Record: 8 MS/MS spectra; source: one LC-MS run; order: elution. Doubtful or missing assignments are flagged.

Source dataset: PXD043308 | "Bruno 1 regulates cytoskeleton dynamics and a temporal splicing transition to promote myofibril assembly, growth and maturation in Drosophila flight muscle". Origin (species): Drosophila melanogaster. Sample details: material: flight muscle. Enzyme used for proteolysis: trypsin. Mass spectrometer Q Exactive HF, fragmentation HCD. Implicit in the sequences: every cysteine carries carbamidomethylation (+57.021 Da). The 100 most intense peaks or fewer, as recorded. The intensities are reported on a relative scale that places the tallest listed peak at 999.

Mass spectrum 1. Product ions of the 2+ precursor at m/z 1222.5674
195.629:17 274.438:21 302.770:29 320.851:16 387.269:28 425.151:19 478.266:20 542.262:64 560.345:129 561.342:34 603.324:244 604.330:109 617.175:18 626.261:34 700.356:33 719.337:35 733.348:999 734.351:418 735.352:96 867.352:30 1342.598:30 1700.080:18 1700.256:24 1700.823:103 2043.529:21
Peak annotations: no ion series assigned
Best match: no peptide assigned

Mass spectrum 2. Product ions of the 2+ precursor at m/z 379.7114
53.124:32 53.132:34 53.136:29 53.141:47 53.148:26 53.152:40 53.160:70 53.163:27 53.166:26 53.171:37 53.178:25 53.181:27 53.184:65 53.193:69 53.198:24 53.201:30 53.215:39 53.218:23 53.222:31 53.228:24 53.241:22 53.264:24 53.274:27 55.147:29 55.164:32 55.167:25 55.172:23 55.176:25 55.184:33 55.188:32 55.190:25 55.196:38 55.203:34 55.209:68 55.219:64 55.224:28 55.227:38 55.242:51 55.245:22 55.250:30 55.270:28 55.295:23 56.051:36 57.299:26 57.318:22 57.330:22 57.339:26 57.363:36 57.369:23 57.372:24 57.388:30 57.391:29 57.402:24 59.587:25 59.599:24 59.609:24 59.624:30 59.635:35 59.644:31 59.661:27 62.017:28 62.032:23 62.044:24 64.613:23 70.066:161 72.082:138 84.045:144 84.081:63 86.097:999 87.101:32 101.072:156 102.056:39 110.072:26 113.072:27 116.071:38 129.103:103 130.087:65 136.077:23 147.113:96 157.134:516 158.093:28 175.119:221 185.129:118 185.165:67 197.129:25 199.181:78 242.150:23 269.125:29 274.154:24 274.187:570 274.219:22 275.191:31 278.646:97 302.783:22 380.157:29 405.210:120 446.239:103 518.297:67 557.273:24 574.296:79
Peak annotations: no ion series assigned
Best match: none found

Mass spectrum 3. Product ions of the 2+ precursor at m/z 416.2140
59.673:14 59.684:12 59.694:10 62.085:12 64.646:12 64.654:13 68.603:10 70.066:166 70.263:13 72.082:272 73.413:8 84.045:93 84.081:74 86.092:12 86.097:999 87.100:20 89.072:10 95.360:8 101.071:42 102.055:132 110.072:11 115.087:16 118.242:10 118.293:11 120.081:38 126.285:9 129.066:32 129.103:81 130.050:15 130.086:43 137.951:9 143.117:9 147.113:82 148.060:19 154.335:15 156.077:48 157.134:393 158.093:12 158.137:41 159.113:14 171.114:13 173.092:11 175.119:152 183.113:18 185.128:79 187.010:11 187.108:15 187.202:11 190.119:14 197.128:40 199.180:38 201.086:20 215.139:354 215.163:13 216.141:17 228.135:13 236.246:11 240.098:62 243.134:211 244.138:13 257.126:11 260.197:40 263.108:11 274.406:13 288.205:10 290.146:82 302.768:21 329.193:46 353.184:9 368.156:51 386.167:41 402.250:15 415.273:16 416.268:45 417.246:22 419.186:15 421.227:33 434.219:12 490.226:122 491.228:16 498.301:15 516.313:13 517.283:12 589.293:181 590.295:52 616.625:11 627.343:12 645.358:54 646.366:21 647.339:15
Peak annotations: no ion series assigned
Best match: no peptide assigned

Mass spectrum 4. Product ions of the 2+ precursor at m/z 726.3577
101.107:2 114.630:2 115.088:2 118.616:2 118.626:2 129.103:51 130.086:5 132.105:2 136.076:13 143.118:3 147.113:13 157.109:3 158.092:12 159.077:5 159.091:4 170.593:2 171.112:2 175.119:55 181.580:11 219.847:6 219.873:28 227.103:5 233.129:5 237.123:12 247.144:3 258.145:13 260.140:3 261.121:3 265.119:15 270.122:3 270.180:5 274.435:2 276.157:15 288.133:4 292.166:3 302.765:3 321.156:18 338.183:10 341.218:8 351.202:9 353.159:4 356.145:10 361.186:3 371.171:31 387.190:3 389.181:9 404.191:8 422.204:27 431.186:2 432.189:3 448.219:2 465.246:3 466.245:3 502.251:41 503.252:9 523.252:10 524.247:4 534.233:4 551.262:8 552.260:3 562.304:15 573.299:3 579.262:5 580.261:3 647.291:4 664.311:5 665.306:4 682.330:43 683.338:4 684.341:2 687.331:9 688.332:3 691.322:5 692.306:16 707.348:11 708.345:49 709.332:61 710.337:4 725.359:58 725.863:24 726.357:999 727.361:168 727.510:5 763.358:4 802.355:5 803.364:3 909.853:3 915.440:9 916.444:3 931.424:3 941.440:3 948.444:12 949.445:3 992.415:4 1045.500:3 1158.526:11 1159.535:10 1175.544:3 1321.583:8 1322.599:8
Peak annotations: no ion series assigned
Best match: none found

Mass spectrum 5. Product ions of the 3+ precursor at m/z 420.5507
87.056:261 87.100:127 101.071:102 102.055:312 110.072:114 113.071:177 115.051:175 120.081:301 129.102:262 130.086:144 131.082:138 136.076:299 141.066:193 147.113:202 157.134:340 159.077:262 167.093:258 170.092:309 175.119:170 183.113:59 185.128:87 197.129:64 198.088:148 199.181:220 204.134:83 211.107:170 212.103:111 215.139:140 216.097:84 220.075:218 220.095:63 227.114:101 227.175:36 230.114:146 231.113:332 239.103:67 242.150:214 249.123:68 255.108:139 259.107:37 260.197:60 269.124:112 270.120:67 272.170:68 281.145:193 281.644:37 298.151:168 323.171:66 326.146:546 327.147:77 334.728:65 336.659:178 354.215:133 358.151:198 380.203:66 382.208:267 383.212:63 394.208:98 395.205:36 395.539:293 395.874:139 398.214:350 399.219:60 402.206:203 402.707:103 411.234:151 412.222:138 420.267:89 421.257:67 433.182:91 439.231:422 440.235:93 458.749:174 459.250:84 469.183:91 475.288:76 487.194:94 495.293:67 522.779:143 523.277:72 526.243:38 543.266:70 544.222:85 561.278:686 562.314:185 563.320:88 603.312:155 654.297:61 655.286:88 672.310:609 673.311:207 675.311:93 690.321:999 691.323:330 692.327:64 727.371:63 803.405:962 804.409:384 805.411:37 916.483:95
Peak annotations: no ion series assigned
Best match: no confident match

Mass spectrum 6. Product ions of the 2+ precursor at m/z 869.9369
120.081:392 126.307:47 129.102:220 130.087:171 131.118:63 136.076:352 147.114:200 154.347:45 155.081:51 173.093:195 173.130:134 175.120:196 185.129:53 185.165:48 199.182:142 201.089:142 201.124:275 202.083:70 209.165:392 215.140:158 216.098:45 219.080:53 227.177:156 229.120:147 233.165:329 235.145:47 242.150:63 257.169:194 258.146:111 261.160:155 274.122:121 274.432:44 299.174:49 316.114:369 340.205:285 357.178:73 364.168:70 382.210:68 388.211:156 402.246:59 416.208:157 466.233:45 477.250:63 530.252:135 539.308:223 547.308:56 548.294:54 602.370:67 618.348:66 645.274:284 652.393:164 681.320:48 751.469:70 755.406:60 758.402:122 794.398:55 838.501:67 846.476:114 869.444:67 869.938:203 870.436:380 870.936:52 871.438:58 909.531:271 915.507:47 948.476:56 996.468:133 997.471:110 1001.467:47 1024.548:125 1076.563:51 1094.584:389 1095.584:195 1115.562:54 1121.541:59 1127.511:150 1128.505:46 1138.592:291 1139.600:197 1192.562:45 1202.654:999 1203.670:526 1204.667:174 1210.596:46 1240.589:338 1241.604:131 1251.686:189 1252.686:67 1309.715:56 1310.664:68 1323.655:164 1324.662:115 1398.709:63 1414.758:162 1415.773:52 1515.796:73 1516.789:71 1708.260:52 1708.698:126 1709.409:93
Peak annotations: 147.114 = y1 +K; 466.233 = y4 +DGF; 681.320 = y6 +SQ; 996.468 = y9 +SDL; 1127.511 = y10 +M; 1240.589 = y11 +L; 185.129 = b2 +LA; 299.174 = b3 +N; 129.102 = y1-H2O; 130.087 = y1-NH3; 382.210 = b4-H2O; 869.938 = prec²⁺; 120.081 = imm F; 870.436 = prec²⁺ M+1; 870.936 = prec²⁺ M+2; 871.438 = prec²⁺ M+3; 997.471 = y9 M+1; 1128.505 = y10 M+1
Best match: LANTVLMSDLSQDGFK
Match confidence: 90%
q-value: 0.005

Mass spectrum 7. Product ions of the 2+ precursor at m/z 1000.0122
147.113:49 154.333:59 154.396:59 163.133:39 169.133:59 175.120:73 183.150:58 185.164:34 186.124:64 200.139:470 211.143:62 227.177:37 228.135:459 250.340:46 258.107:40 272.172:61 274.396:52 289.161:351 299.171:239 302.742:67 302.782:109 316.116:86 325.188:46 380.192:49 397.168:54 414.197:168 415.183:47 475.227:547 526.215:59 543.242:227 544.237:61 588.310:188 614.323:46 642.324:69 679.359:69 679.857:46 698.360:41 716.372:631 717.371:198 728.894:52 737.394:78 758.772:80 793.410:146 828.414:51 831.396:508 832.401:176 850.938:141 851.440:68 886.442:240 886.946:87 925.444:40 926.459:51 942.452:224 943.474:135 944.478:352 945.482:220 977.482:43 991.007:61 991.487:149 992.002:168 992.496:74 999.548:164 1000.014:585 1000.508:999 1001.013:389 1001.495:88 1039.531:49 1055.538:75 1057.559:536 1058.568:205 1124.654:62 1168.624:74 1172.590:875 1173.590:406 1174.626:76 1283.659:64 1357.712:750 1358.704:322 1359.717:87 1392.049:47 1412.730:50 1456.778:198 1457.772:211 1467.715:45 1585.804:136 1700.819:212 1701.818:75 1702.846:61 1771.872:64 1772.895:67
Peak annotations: no ion series assigned
Best match: no peptide assigned

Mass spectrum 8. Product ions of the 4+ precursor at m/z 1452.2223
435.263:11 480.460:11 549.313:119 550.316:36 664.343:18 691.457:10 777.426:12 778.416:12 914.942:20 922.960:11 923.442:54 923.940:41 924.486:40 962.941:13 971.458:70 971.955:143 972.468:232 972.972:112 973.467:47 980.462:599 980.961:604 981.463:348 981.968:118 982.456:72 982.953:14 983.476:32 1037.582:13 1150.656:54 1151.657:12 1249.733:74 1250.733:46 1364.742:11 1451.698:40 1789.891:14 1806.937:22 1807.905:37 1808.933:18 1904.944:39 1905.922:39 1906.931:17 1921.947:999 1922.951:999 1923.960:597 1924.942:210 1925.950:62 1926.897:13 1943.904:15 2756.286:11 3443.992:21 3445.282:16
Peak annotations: no ion series assigned
Best match: none found